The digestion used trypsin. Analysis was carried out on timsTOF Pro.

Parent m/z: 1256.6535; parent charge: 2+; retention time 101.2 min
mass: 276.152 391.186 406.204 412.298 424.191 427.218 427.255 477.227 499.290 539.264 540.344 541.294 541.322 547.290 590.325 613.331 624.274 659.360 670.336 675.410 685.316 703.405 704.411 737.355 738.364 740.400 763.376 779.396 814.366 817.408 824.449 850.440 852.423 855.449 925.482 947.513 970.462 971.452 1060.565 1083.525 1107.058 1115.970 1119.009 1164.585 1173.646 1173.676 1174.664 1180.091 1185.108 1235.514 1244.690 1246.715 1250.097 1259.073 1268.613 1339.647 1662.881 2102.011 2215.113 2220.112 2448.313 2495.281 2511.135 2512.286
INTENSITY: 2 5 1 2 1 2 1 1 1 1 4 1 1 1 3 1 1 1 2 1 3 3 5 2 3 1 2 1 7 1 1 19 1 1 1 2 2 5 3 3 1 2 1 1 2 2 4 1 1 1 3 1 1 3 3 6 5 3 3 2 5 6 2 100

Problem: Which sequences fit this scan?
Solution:
* LAIIEYM[+15.9949]PLLAGQLGVEFFDEK [0.99]

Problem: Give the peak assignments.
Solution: 276.15 = y2, 391.19 = y3, 427.26 = internal AIIE, 540.34 = b5, 670.34 = y12++, 675.41 = a6, 685.32 = y5, 703.41 = b6, 814.37 = y6, 850.44 = b7, 970.46 = y8, 1060.57 = b9, 1083.53 = y9, 1164.59 = y20++, 1173.65 = b10, 1244.69 = b11, 1268.61 = y11, 1339.65 = y12, 1662.88 = y15, 2102.01 = y18, 2215.11 = y19, 2220.11 = b20-NH3, 2512.29 = prec